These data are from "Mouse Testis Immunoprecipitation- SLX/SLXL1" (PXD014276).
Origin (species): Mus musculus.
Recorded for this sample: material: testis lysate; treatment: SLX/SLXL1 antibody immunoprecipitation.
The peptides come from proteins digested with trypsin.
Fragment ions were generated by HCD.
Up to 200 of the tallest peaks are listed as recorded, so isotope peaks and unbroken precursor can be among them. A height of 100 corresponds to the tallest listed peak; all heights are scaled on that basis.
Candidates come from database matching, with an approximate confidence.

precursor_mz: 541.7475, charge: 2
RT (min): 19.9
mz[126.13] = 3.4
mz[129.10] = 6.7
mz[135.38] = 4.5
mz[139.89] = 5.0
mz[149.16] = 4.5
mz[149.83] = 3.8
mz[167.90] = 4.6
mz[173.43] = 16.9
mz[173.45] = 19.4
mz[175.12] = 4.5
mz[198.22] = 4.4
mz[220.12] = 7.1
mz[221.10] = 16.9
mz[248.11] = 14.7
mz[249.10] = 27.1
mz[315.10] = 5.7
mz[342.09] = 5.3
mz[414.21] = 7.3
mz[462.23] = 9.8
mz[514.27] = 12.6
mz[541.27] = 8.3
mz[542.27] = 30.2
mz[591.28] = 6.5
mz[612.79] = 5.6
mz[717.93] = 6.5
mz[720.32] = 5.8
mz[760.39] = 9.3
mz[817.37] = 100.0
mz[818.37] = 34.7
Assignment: QHPEEASER (confidence 99%)
Modifications: none
Molecular formula: C43H67N15O18
Calculated monoisotopic mass: 1081.4789 Da
Backbone bonds with an ion: 5 of 8
From protein: Tight junction protein 1 (Tjp1, P39447)
Order not fixed by the main ion series: Q1-H2, A6-E8
Peak labels:
m/z 817.37: y7
m/z 818.37: y7 isotope
m/z 249.10: b2-NH3
m/z 248.11: b2-H2O
m/z 462.23: y4
m/z 591.28: y5
m/z 720.32: y6
m/z 175.12: y1